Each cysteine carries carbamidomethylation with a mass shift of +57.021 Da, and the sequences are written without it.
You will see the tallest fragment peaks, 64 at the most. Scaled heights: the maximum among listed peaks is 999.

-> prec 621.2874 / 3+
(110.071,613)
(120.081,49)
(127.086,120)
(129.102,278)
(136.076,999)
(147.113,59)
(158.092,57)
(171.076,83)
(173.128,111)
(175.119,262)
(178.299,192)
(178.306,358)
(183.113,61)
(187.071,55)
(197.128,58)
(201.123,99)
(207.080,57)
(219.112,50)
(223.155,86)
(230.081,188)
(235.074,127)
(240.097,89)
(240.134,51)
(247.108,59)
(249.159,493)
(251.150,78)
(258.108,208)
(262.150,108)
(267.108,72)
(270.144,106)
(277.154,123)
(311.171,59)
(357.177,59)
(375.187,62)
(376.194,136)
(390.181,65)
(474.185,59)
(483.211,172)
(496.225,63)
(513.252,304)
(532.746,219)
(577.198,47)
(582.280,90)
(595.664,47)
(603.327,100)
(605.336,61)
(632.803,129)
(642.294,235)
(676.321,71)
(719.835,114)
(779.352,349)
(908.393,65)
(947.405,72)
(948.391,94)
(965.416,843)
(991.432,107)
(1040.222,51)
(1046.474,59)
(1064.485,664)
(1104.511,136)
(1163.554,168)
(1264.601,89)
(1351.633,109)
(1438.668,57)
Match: LYM[Oxidation]SSTVVGEHEHNSR
Probability: 99%
Calculated monoisotopic mass: 1860.8425 Da | Error: -1.1 ppm | Explained intensity: 72% | Backbone bonds with an ion: 14 of 15 | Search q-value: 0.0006 | Residues the ladder does not order: L1-Y2
Identified fragments:
| m/z | ion |
|---|---|
| 110.071 | Imm-H |
| 136.076 | Imm-Y |
| 158.092 | y1-NH3 |
| 173.128 | int TV-CO |
| 175.119 | y1 |
| 183.113 | int TV-H2O |
| 187.071 | int GE |
| 201.123 | int TV |
| 207.080 | int M[Oxidation]S-CO |
| 235.074 | int M[Oxidation]S |
| 249.159 | a2 |
| 262.150 | y2 |
| 267.108 | int EH |
| 277.154 | b2 |
| 375.187 | int SSTV |
| 376.194 | y3 |
| 390.181 | y6++ |
| 483.211 | y8++ |
| 496.225 | y4-NH3 |
| 513.252 | y4 |
| 532.746 | y9++ |
| 582.280 | y10++ |
| 632.803 | y11++ |
| 642.294 | y5 |
| 676.321 | y12++ |
| 719.835 | y13++ |
| 779.352 | y6 |
| 908.393 | y7 |
| 947.405 | y8-H2O |
| 948.391 | y8-NH3 |
| 965.416 | y8 |
| 1046.474 | y9-H2O |
| 1064.485 | y9 |
| 1163.554 | y10 |
| 1264.601 | y11 |
| 1351.633 | y12 |
| 1438.668 | y13 |

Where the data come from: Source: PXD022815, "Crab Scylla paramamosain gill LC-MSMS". The sample was obtained from Scylla paramamosain. Proteolysis was carried out with trypsin. For these measurements the instrument was Orbitrap Fusion Lumos and fragmentation was done by HCD.